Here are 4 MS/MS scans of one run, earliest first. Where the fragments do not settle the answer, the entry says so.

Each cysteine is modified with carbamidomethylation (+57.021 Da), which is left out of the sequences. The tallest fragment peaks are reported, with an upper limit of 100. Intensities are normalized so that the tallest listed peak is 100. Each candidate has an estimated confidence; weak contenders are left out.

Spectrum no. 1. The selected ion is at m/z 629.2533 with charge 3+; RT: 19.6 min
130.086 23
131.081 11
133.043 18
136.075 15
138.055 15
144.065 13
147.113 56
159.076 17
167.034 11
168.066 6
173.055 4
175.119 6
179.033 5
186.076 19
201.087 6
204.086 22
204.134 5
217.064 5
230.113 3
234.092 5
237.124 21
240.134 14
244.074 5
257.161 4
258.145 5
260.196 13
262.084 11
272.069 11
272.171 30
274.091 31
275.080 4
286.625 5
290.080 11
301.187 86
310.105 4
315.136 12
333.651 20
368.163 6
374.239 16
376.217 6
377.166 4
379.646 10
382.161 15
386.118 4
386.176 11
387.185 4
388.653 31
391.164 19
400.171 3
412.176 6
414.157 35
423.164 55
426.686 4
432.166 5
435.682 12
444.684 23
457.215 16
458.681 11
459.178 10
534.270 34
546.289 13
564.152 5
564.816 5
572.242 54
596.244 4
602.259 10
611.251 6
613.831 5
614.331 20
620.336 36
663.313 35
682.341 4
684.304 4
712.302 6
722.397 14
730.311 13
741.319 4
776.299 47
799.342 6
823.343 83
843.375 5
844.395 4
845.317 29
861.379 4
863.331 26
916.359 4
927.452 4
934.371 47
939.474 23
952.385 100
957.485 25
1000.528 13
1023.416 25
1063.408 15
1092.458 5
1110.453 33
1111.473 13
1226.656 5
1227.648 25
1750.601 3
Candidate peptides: {"RDGGADGM[+15.9949]SAECECNIK": 0.99}
Precursor mass error: -1.0 ppm
Protein: Desmoglein-1 (DSG1, Q02413)
Ion assignments: 130.086 -> y1-NH3; 131.081 -> int(SA-CO); 133.043 -> immonium C(cam); 147.113 -> y1; 159.076 -> int(SA); 173.055 -> int(DG); 201.087 -> int(AE); 260.196 -> y2; 262.084 -> int(EC-CO); 272.069 -> int(EC-H2O); 275.080 -> int(CN); 286.625 -> b6^2+; 290.080 -> int(EC); 315.136 -> b7^2+; 374.239 -> y3; 379.646 -> b8-H2O^2+; 386.176 -> b4; 388.653 -> b8^2+; 412.176 -> y6^2+; 423.164 -> b9-H2O^2+; 432.166 -> b9^2+; 457.215 -> b5; 458.681 -> b10-H2O^2+; 459.178 -> b10-NH3^2+; 534.270 -> y4; 564.152 -> int(CECN); 572.242 -> b6; 611.251 -> b7-H2O; 663.313 -> y5; 712.302 -> b8-CH4SO; 776.299 -> b8; 823.343 -> y6; 845.317 -> b9-H2O; 863.331 -> b9; 916.359 -> b10-H2O; 934.371 -> b10; 952.385 -> y7; 1023.416 -> y8; 1063.408 -> b11; 1110.453 -> y9

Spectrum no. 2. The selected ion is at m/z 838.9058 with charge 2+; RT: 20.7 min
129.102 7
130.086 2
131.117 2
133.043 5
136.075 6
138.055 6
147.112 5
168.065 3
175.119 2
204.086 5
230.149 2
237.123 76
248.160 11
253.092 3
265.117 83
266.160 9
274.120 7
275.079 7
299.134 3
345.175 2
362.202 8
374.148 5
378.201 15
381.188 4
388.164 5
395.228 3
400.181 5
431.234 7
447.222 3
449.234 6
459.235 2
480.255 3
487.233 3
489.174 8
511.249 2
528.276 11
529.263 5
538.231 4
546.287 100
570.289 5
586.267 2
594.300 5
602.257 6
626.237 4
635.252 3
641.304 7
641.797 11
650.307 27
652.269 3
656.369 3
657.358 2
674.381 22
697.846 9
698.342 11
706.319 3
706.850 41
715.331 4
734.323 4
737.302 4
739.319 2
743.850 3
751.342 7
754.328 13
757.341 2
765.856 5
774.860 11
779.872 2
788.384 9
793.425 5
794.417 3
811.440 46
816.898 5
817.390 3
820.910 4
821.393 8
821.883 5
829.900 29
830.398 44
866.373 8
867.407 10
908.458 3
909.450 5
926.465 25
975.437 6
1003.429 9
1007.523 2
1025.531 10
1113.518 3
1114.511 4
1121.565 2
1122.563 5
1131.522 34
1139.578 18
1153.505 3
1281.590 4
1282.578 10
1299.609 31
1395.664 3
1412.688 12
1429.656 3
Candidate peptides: {"TYICNVN[+0.9840]HKPSNTK": 0.99}
Precursor mass error: -1.0 ppm
Ion assignments: 129.102 -> y1-H2O; 130.086 -> y1-NH3; 133.043 -> immonium C(cam); 136.075 -> immonium Y; 147.112 -> y1; 230.149 -> y2-H2O; 237.123 -> a2; 248.160 -> y2; 253.092 -> int(N[+0.9840]H); 265.117 -> b2; 266.160 -> int(HK); 274.120 -> int(IC); 275.079 -> int(CN); 299.134 -> int(PSN); 345.175 -> y3-NH3; 362.202 -> y3; 374.148 -> int(CNV); 378.201 -> b3; 381.188 -> int(N[+0.9840]HK); 388.164 -> int(ICN); 400.181 -> int(PSNT); 449.234 -> y4; 480.255 -> int(VN[+0.9840]HK); 487.233 -> int(ICNV); 489.174 -> int(CNVN[+0.9840]); 528.276 -> y5-H2O; 529.263 -> y5-NH3; 538.231 -> b4; 546.287 -> y5; 570.289 -> y10^2+; 635.252 -> b5-NH3; 641.304 -> y11-H2O^2+; 641.797 -> y11-NH3^2+; 650.307 -> y11^2+; 652.269 -> b5; 656.369 -> y6-H2O; 657.358 -> y6-NH3; 674.381 -> y6; 697.846 -> y12-H2O^2+; 698.342 -> y12-NH3^2+; 706.319 -> b12-H2O^2+; 706.850 -> y12^2+; 715.331 -> b12^2+; 734.323 -> b6-NH3; 751.342 -> b6; 757.341 -> b13-NH3^2+; 765.856 -> b13^2+; 779.872 -> y13-NH3^2+; 788.384 -> y13^2+; 793.425 -> y7-H2O; 794.417 -> y7-NH3; 811.440 -> y7; 829.900 -> parent-H2O^2+; 830.398 -> parent-NH3^2+; 866.373 -> b7; 908.458 -> y8-H2O; 926.465 -> y8; 975.437 -> a8; 1003.429 -> b8; 1007.523 -> y9-H2O; 1025.531 -> y9; 1113.518 -> b9-H2O; 1121.565 -> y10-H2O; 1131.522 -> b9; 1139.578 -> y10; 1281.590 -> y11-H2O; 1282.578 -> y11-NH3; 1299.609 -> y11; 1395.664 -> y12-NH3; 1412.688 -> y12; 1429.656 -> b12

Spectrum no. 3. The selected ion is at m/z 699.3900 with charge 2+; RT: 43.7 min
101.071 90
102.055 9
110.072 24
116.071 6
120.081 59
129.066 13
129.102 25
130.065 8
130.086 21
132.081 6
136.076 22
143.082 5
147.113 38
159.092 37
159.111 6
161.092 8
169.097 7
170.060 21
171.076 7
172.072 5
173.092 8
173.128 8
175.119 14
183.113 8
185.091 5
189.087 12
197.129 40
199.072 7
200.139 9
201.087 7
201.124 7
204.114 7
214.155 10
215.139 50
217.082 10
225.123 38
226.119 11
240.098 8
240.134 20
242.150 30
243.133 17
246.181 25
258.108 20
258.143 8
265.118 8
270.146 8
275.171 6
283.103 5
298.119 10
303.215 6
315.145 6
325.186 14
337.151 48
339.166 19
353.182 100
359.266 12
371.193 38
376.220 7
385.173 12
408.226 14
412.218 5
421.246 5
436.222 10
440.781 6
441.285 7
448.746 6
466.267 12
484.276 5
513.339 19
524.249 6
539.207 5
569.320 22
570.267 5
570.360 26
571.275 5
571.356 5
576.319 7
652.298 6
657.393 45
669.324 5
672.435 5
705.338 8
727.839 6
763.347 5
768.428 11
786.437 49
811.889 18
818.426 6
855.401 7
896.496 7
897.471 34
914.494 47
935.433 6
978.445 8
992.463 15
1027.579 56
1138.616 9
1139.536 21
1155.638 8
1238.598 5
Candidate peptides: {"Q[+0.9840]LQLQESGPGLVK": 0.90}
Precursor mass error: +6.6 ppm
Protein: Immunoglobulin heavy variable 4-39 (IGHV4-39, P01824)
Ion assignments: 101.071 -> immonium Q; 102.055 -> a1; 129.102 -> y1-H2O; 130.086 -> y1-NH3; 147.113 -> y1; 189.087 -> int(ES-CO); 199.072 -> int(ES-H2O); 214.155 -> int(LQ-CO); 215.139 -> a2; 217.082 -> int(ES); 225.123 -> b2-H2O; 240.098 -> int(QE-H2O); 242.150 -> int(LQ); 243.133 -> b2; 246.181 -> y2; 258.108 -> int(QE); 325.186 -> int(GPGL); 353.182 -> b3-H2O; 359.266 -> y3; 371.193 -> b3; 448.746 -> y9-H2O^2+; 466.267 -> b4-H2O; 484.276 -> b4; 513.339 -> y5; 569.320 -> y11-H2O^2+; 570.360 -> y6; 657.393 -> y7; 768.428 -> y8-H2O; 786.437 -> y8; 897.471 -> y9-NH3; 914.494 -> y9; 1027.579 -> y10; 1138.616 -> y11-NH3; 1155.638 -> y11

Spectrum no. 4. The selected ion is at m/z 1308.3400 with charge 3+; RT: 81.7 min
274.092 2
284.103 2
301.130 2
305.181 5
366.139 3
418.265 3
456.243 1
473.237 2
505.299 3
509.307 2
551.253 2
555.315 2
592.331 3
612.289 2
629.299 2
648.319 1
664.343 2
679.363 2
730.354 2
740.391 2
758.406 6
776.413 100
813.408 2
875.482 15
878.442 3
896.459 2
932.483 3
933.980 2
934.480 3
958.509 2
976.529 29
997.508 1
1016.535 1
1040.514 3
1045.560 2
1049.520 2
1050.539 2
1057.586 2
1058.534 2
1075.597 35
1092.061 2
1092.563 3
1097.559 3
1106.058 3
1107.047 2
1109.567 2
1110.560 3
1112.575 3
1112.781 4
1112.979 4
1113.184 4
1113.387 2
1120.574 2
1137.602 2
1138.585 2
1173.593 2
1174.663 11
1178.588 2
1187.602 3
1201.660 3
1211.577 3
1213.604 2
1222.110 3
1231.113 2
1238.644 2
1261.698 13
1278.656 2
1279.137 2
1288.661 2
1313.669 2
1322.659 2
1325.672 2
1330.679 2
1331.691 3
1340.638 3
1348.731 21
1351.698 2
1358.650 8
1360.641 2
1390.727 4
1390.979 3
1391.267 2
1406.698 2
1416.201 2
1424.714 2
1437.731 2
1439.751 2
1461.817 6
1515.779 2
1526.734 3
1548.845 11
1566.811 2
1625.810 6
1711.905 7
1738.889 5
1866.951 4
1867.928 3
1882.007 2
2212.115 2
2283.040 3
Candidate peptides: {"WNSGALTSGVHTFPAVLQSSGLYSLSSVVTVPSSSLGTK picked at isotope +1": 0.75, "WNSGALTSGVHTFPAVLQ[+0.9840]SSGLYSLSSVVTVPSSSLGTK": 0.15}
Protein: Immunoglobulin heavy constant gamma 4 (IGHG4, P01861)
Ion assignments (first sequence): 284.103 -> b2-NH3; 301.130 -> b2; 305.181 -> y3; 418.265 -> y4; 505.299 -> y5; 509.307 -> int(PAVLQ); 592.331 -> y6; 629.299 -> b6; 679.363 -> y7; 730.354 -> b7; 758.406 -> y8-H2O; 776.413 -> y8; 813.408 -> b16^2+; 875.482 -> y9; 933.980 -> b18^2+; 934.480 -> b18^2+ 13C; 958.509 -> y10-H2O; 976.529 -> y10; 1040.514 -> b21-H2O^2+; 1049.520 -> b21^2+; 1057.586 -> y11-H2O; 1075.597 -> y11; 1092.563 -> y22^2+; 1097.559 -> b22-NH3^2+; 1106.058 -> b22^2+; 1174.663 -> y12; 1178.588 -> b23-H2O^2+; 1187.602 -> b23^2+; 1211.577 -> b12; 1222.110 -> b24-H2O^2+; 1231.113 -> b24^2+; 1261.698 -> y13; 1278.656 -> b25-H2O^2+; 1279.137 -> b25-NH3^2+; 1322.659 -> b26-NH3^2+; 1331.691 -> y14-NH3; 1340.638 -> b13-H2O; 1348.731 -> y14; 1358.650 -> b13; 1461.817 -> y15; 1515.779 -> b30-NH3^2+; 1526.734 -> b15; 1548.845 -> y16; 1625.810 -> b16; 1711.905 -> y17; 1738.889 -> b17; 1866.951 -> b18; 1882.007 -> y19

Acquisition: In terms of species, the sample is from Homo sapiens. Sample details: material: serum antibodies; clinical group: pemphigus; extract: desmoglein affinity-purified (bound) fraction; method: LC-MS/MS, Q Exactive Plus. The fragmentation method was HCD.